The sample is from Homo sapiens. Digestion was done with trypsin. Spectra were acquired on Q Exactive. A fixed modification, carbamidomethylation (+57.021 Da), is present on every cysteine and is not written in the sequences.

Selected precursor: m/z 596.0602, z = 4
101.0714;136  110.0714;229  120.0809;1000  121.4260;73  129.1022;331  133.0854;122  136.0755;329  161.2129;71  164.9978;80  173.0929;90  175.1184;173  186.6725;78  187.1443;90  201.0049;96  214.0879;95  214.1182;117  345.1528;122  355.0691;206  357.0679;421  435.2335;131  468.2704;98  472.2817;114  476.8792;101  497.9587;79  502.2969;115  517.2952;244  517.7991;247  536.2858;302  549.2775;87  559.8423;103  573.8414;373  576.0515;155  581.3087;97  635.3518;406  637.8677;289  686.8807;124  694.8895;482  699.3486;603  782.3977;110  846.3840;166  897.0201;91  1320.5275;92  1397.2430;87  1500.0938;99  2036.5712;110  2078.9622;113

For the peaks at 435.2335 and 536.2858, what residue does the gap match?
The spacing comes out at 101.0523. That corresponds to threonine (T), residue mass 101.0477.

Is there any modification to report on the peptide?
The answer is yes: oxidation on M14 and oxidation on M17.

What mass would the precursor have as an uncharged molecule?
It comes to 2380.212 Da, via (m/z − 1.00728) × 4.

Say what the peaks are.
| m/z | ion |
|---|---|
| 175.1184 | y1 +R |
| 435.2335 | y3 +M[Oxidation]L |
| 536.2858 | y4 +T |
| 699.3486 | y5 +Y |
| 846.3840 | y6 +M[Oxidation] |
| 517.2952 | b9 2+ |
| 573.8414 | b10 2+ +L |
| 637.8677 | b11 2+ +Q |
| 694.8895 | b12 2+ +N |
| 635.3518 | y5-CH4SO |
| 214.1182 | internal-VN |
| 101.0714 | Q immonium |
| 110.0714 | H immonium |
| 120.0809 | F immonium |
| 136.0755 | Y immonium |
| 517.7991 | b9 2+ isotope |

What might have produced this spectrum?
HKNNKVNVVLQNFM[Oxidation]YTM[Oxidation]LR, near certain

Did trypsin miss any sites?
Number missed: 2, directly after K2 and K5.

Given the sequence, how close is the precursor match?
Computed m/z 596.0609, giving -1.1 ppm error.

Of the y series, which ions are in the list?
y1, y3, y4, y5 and y6.

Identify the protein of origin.
Protein SDA1 homolog (SDAD1, Q9NVU7), residues 152 to 170.